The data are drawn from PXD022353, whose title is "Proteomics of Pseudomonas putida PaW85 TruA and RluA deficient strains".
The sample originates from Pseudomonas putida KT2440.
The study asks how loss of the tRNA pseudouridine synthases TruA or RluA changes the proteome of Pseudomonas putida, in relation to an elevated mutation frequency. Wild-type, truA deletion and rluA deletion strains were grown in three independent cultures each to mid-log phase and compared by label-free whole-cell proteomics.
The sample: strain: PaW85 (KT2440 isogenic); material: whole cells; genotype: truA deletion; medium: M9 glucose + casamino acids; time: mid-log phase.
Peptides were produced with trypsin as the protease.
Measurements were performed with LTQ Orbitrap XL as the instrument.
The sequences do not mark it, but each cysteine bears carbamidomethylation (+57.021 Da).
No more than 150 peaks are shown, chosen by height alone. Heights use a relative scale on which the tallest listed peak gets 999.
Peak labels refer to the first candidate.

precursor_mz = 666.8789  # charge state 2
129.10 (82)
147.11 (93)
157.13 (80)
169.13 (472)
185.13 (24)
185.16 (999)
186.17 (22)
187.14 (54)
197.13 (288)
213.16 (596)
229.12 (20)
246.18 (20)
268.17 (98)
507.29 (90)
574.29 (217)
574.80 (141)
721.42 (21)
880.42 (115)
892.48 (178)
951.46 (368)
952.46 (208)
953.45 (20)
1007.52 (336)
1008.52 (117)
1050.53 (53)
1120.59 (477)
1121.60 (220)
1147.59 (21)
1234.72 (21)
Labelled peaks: 129.10 y1-H2O, 147.11 y1, 185.16 a2, 186.17 a2+i, 213.16 b2, 229.12 int LD, 246.18 y2, 507.29 y4, 721.42 y6, 892.48 y8, 1007.52 y9, 1008.52 y9+i, 1120.59 y10, 1121.60 y10+i
Candidate: LVLDGNTINFVK
Assignment confidence: 0.99
Close rivals: -
PTMs: none; Formula: C61H101N15O18; Calculated mass: 1331.7449 Da; Share of listed intensity explained: 60%; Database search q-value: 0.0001; Organism: Pseudomonas putida